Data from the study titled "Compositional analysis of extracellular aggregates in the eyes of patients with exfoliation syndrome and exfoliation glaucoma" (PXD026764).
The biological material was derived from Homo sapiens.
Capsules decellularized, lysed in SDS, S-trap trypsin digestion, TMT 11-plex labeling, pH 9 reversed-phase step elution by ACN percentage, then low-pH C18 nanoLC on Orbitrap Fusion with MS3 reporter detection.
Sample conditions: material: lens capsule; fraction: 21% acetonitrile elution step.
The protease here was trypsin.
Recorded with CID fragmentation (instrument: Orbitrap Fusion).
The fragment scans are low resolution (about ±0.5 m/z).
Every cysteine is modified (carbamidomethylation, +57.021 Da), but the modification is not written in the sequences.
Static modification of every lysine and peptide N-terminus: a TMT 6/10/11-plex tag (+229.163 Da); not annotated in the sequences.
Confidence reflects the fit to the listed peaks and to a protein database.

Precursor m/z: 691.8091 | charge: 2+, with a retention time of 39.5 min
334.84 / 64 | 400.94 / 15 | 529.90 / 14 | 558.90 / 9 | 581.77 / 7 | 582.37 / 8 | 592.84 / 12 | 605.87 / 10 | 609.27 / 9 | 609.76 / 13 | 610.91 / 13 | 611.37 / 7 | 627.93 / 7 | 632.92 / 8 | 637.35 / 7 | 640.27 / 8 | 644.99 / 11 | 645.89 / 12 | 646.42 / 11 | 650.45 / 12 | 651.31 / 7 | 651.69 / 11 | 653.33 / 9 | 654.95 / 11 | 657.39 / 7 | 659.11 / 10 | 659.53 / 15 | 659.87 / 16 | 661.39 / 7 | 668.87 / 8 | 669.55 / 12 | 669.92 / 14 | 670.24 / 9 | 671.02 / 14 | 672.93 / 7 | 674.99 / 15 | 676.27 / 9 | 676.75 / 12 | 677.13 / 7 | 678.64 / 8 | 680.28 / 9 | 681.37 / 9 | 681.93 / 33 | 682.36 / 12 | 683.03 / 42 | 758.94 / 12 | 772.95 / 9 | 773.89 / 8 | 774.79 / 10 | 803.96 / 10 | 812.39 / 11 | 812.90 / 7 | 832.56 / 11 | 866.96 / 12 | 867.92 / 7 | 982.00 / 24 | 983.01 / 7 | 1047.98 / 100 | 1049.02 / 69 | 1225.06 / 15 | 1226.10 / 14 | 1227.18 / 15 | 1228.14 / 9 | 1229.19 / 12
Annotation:
- y2, 334.84
- y4, 609.76
- y7, 982.00
- b2, 400.94
- b4, 644.99
- b5, 772.95
- b7, 1047.98
- y4-NH3, 592.84
- y6-H2O, 866.96
- b4-NH3, 627.93
- parent-H2O^2, 682.36
- y7 iso1, 983.01
- b7 iso1, 1049.02
Interpretation: GNPFQCDCR
Confidence: 80%
Not ruled out: something unlisted (20%)